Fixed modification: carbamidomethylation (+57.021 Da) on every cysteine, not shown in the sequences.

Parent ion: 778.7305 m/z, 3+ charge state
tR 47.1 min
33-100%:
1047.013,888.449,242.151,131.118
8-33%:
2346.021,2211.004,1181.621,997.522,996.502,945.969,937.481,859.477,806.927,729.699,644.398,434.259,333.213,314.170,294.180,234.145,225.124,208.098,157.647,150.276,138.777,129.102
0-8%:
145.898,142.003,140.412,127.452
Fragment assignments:
234.15,y2 +SK
333.21,y3 +V
434.26,y4 +T
644.40,y6 +PL
859.48,y8 +TN
1181.62,y11 +ANH
806.93,y15++
888.45,y16++ +Y
945.97,y17++ +D
996.50,y18++ +T
1047.01,y19++ +T
242.15,b2 +LQ
129.10,y1-H2O
225.12,b2-NH3
Assignment: LQTTDYGNFLANHTNPLTVSK, 99%
Calculated monoisotopic mass: 2333.1652 Da
Bond coverage: 11 of 20
Protein: V-type proton ATPase subunit d 2 (ATP6V0D2, Q8N8Y2)
Location: 49-69
Precursor neutral mass: 2333.170 Da

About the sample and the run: The specimen is from Homo sapiens. Fragmentation: HCD.